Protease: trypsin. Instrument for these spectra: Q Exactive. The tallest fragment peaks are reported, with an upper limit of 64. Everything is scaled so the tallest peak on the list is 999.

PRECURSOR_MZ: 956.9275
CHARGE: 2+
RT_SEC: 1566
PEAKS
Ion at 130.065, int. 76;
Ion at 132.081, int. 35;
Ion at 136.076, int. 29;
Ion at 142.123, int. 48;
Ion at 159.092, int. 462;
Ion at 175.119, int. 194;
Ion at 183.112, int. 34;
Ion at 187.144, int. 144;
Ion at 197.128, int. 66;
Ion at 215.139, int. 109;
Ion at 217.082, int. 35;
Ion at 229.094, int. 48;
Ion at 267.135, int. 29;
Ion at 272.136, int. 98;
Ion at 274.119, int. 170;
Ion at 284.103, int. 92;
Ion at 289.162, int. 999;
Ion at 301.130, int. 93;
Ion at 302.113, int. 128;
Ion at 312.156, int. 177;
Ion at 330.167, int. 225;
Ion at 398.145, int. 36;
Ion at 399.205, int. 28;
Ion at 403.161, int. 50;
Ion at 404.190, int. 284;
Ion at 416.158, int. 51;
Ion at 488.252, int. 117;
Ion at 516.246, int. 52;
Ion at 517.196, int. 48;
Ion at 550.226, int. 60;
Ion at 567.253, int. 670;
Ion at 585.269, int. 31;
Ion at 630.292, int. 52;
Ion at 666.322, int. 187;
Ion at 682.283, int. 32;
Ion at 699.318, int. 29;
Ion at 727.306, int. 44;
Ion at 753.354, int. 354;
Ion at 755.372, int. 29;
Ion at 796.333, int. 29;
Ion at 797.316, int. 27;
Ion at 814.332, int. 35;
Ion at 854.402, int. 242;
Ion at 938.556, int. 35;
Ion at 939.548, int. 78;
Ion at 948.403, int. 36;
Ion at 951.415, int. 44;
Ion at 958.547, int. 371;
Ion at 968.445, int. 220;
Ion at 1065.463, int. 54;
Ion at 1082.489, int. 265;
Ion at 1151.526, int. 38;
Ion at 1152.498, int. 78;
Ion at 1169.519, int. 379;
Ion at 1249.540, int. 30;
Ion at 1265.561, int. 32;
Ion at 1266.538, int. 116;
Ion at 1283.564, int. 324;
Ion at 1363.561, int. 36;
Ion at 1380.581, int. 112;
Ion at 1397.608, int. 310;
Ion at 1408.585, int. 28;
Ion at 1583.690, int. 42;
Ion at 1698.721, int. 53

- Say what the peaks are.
  - y1, 175.119
- y2, 289.162
- y3, 404.190
- y4, 567.253
- y5, 666.322
- y6, 753.354
- y7, 854.402
- y8, 968.445
- y9, 1082.489
- y10, 1169.519
- y10^2, 585.269
- y11, 1283.564
- y12, 1397.608
- y13, 1583.690
- y14, 1698.721
- b2, 215.139
- b3, 330.167
- b4, 516.246
- b5, 630.292
- y2-NH3, 272.136
- y4-NH3, 550.226
- y8-NH3, 951.415
- y9-NH3, 1065.463
- y10-NH3, 1152.498
- y11-H2O, 1265.561
- y11-NH3, 1266.538
- y12-NH3, 1380.581
- b2-H2O, 197.128
- b3-H2O, 312.156
- b6-NH3, 727.306
- b7-NH3, 814.332
- a2, 187.144
- a4, 488.252
- int TD, 217.082
- int NN, 229.094
- int DW-CO, 274.119
- int WN, 301.130
- int DW, 302.113
- int TDW, 403.161
- int DWN, 416.158
- imm(Y), 136.076
- imm(W), 159.092

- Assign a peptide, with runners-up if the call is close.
  ITDWNNSNNTSVYDNR - 0.99

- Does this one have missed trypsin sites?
  No.

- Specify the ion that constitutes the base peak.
  m/z 289.162 corresponds to y2, i.e. the last 2 residues (NR), charge 1+.

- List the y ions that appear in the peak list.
  y1, y2, y3, y4, y5, y6, y7, y8, y9, y10, y11, y12, y13 and y14.